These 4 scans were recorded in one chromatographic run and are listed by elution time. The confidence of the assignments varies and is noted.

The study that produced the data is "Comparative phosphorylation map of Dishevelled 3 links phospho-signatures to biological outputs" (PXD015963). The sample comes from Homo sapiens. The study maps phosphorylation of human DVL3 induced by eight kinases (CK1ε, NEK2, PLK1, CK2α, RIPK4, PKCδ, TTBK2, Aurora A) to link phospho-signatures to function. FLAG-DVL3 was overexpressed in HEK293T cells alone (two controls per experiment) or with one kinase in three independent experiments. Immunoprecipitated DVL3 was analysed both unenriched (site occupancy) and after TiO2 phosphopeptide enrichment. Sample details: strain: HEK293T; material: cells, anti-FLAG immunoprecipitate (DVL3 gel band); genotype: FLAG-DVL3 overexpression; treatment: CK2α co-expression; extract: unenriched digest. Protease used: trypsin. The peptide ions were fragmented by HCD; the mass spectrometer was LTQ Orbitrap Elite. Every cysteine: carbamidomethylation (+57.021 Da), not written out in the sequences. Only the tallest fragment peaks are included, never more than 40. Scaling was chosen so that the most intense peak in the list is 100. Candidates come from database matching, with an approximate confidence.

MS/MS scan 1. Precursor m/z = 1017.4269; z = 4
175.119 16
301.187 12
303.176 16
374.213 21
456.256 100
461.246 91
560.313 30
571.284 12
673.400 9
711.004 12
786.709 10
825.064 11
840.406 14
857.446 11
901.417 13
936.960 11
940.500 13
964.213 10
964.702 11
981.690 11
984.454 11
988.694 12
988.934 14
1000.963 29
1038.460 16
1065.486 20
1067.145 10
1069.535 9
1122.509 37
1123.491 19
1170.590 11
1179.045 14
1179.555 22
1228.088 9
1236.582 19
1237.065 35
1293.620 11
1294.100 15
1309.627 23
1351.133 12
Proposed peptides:
1. TGGIGDSRPPSFHPHAGGGSQENLDNDTET(+79.97)DS(+79.97)LVSAQR	0.75
2. TGGIGDSRPPSFHPHAGGGSQENLDNDT(+79.97)ETDS(+79.97)LVSAQR	0.15
Ion assignments (first sequence):
* 175.119 = y1
* 303.176 = y2
* 374.213 = y3
* 461.246 = y4
* 560.313 = y5
* 673.400 = y6
* 840.406 = y7
* 1309.627 = b13
* 1000.963 = b21(2+)
* 1065.486 = b22(2+)
* 1122.509 = b23(2+)
* 1179.045 = b24(2+)
* 1236.582 = b25(2+)
* 857.446 = y8-H3PO4
* 1038.460 = y9-H3PO4
* 1179.555 = b24(2+)+i

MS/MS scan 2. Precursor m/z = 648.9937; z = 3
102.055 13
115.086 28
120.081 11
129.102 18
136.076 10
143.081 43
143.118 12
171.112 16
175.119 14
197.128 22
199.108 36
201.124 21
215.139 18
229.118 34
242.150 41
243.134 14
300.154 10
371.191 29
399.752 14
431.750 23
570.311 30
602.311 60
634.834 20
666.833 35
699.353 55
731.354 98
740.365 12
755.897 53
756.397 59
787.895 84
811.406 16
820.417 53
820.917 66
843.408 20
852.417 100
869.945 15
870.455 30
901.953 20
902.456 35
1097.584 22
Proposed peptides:
1. AAVELEEPEDARIM(+15.99)LSR	0.99
Ion assignments:
* 175.119 = y1
* 431.750 = y7(2+)
* 602.311 = y10(2+)
* 666.833 = y11(2+)
* 731.354 = y12(2+)
* 787.895 = y13(2+)
* 852.417 = y14(2+)
* 901.953 = y15(2+)
* 143.081 = b2
* 242.150 = b3
* 371.191 = b4
* 399.752 = y7-CH4SO(2+)
* 570.311 = y10-CH4SO(2+)
* 634.834 = y11-CH4SO(2+)
* 699.353 = y12-CH4SO(2+)
* 755.897 = y13-CH4SO(2+)
* 820.417 = y14-CH4SO(2+)
* 843.408 = y14-H2O(2+)
* 115.086 = a2
* 143.118 = int(AV-CO)
* 171.112 = int(AV)
* 201.124 = int(LS)
* 215.139 = int(EL-CO)
* 229.118 = int(VE)
* 243.134 = int(EL)
* 300.154 = int(AVE)
* 102.055 = Imm-E
* 756.397 = y13-CH4SO(2+)+i
* 820.917 = y14-CH4SO(2+)+i
* 902.456 = y15(2+)+i

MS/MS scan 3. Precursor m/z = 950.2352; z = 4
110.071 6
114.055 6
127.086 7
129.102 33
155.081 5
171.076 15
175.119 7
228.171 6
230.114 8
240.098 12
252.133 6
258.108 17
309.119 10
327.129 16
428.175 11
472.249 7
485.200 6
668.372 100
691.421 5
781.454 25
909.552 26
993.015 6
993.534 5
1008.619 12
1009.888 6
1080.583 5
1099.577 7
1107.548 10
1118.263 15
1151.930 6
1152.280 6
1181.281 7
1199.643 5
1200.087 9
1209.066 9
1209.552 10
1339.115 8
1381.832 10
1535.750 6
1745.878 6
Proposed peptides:
1. (+42.01)-AGSSTGGGGVGETKVIYHLDEEETPYLVKIPVPAER	0.90
Ion assignments:
* 175.119 = y1
* 472.249 = y4
* 668.372 = y6
* 781.454 = y7
* 909.552 = y8
* 1008.619 = y9
* 1381.832 = y12
* 691.421 = y12(2+)
* 993.015 = y17(2+)
* 1118.263 = y31(3+)
* 1151.930 = y32(3+)
* 114.055 = b1
* 171.076 = b2
* 258.108 = b3
* 1209.066 = b24(2+)
* 1339.115 = b26(2+)
* 240.098 = b3-H2O
* 327.129 = b4-H2O
* 428.175 = b5-H2O
* 485.200 = b6-H2O
* 230.114 = a3
* 228.171 = int(KV)
* 110.071 = Imm-H

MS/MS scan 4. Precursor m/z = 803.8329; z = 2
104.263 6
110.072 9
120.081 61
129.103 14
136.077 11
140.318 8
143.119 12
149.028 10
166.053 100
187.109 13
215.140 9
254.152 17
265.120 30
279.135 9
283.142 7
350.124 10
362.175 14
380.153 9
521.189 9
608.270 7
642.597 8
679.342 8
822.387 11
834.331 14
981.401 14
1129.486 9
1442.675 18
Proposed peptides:
1. M(+15.99)AMGNPSEFFVDVM(+15.99)	0.45
2. MAM(+15.99)GNPSEFFVDVM(+15.99)	0.40
Ion assignments (first sequence):
* 166.053 = y1
* 265.120 = y2
* 380.153 = y3
* 350.124 = b3
* 521.189 = b5
* 834.331 = b8
* 981.401 = b9
* 608.270 = y5-H2O
* 362.175 = int(FVD)
* 120.081 = Imm-F